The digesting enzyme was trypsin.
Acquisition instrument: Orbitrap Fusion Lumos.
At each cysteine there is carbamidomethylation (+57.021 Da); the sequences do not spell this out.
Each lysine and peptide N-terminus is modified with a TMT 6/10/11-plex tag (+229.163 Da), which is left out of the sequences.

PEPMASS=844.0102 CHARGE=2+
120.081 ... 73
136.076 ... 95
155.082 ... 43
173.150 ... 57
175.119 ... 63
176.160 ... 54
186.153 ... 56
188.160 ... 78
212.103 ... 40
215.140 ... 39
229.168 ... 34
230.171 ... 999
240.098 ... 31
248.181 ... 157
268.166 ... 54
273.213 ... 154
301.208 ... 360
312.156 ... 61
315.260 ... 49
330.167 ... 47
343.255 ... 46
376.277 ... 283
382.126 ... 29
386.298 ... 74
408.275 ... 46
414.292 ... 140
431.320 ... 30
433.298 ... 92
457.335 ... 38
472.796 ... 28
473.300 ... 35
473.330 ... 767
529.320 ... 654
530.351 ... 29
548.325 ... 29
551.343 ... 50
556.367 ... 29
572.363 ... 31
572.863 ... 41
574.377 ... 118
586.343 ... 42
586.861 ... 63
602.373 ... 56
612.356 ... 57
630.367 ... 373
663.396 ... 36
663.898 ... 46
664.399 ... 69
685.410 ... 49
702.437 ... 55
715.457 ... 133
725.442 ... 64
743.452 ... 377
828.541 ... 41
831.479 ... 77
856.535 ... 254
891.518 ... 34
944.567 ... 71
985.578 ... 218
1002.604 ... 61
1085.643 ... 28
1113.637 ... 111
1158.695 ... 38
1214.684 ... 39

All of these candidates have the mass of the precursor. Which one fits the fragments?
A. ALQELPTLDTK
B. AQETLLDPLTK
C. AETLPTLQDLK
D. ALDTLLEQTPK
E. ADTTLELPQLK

Candidate D: ALDTLLEQTPK.

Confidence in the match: high, 99%
Marked peaks: 215.140 internal TL | 230.171 tag ion | 273.213 a1 | 301.208 b1 | 312.156 internal LDT-H2O | 330.167 internal LDT | 376.277 y1 | 386.298 a2 | 414.292 b2 | 473.330 y2 | 529.320 b3 | 556.367 y3-H2O | 574.377 y3 | 602.373 a4 | 612.356 b4-H2O | 630.367 b4 | 685.410 y4-NH3 | 702.437 y4 | 715.457 a5 | 725.442 b5-H2O | 743.452 b5 | 828.541 a6 | 831.479 y5 | 856.535 b6 | 944.567 y6 | 985.578 b7 | 1085.643 a8 | 1113.637 b8 | 1158.695 y8 | 1214.684 b9